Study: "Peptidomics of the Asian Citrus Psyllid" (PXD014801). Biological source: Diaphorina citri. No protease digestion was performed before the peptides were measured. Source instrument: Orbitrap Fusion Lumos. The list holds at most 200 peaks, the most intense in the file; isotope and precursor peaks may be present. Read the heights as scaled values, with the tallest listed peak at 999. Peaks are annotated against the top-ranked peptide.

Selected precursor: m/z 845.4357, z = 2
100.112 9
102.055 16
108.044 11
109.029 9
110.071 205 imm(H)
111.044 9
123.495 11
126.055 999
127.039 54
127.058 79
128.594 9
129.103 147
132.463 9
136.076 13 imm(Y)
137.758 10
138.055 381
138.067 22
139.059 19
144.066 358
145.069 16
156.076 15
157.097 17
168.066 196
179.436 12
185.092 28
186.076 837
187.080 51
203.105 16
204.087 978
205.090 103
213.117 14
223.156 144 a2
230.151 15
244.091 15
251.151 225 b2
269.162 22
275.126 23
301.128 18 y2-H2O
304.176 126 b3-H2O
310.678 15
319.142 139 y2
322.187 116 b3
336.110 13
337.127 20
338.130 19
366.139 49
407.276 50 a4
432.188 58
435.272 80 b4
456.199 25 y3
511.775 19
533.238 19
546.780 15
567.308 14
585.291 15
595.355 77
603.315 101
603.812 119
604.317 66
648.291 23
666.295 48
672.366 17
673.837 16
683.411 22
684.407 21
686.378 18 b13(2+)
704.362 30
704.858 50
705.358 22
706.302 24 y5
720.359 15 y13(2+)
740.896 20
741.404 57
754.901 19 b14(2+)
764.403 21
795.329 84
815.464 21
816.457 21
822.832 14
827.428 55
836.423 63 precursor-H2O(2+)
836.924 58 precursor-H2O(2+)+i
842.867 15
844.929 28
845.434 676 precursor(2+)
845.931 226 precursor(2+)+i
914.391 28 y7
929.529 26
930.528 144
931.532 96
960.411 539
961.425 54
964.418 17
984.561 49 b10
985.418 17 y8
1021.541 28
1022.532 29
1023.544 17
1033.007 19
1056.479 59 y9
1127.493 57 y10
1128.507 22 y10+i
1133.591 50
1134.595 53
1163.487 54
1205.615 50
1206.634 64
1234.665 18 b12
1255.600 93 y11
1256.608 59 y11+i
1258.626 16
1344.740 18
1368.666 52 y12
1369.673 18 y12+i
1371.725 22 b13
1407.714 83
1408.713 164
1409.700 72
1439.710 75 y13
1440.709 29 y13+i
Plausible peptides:
* HLAIKAAAAHSYHHY [secure]
Formula: C78H112N24O19; Calculated monoisotopic mass: 1688.8536 Da; Precursor mass error: +1.9 ppm; Bonds covered: 11 of 14; Source protein: Cuticle protein 65-like (LOC103514026, A0A1S3DAU1); Protein positions: 194-208; Species: Diaphorina citri; Observed mass: 1688.857 Da; Order not shown by the fragments: H1-L2, A9-H10, S11-Y12